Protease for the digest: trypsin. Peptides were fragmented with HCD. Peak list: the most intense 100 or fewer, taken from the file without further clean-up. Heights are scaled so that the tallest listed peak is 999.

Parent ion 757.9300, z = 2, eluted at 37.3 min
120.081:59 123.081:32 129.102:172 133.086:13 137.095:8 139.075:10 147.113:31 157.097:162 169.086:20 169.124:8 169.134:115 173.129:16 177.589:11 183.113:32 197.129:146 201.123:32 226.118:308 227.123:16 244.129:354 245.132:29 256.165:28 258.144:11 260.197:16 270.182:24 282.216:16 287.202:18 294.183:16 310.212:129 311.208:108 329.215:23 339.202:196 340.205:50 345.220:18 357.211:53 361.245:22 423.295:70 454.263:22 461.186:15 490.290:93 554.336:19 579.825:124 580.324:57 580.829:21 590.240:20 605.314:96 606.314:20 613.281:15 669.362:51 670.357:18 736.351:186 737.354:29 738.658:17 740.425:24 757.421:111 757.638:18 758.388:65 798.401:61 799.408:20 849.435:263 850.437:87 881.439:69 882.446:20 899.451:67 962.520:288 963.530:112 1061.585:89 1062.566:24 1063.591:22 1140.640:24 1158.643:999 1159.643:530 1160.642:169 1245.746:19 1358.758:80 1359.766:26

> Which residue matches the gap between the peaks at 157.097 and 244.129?
For a gap of 87.032, the match is serine (S), with residue mass 87.032.

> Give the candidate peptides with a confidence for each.
1. [+43.0058]-ISLPVILMDETLK | secure

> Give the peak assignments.
129.102 a1
147.113 y1
157.097 b1
169.134 internal PV-CO
173.129 internal SL-CO
183.113 internal SL-H2O
197.129 internal PV
201.123 internal SL
226.118 b2-H2O
227.123 b2-H2O 13C
244.129 b2
245.132 internal LM
260.197 y2
310.212 internal LPV
329.215 a3
339.202 b3-H2O
340.205 b3-H2O 13C
357.211 b3
361.245 y3
423.295 internal LPVI
454.263 b4
490.290 y4
554.336 internal PVILM
579.825 y10^2
580.324 y10^2 13C
580.829 y10^2 13C2
605.314 y5
606.314 y5 13C
669.362 internal PVILMD
736.351 y6
737.354 y6 13C
849.435 y7
850.437 y7 13C
962.520 y8
963.530 y8 13C
1061.585 y9
1140.640 y10-H2O
1158.643 y10
1159.643 y10 13C
1160.642 y10 13C2
1358.758 y12
1359.766 y12 13C

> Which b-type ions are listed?
b1, b2, b3 and b4.

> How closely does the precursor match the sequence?
Since the calculated m/z is 757.9286, the error works out to +1.9 ppm.

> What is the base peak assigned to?
What appears at m/z 1158.643 is y10, namely the last 10 residues (PVILMDETLK), charge 1+.

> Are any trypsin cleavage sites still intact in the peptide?
No site was missed.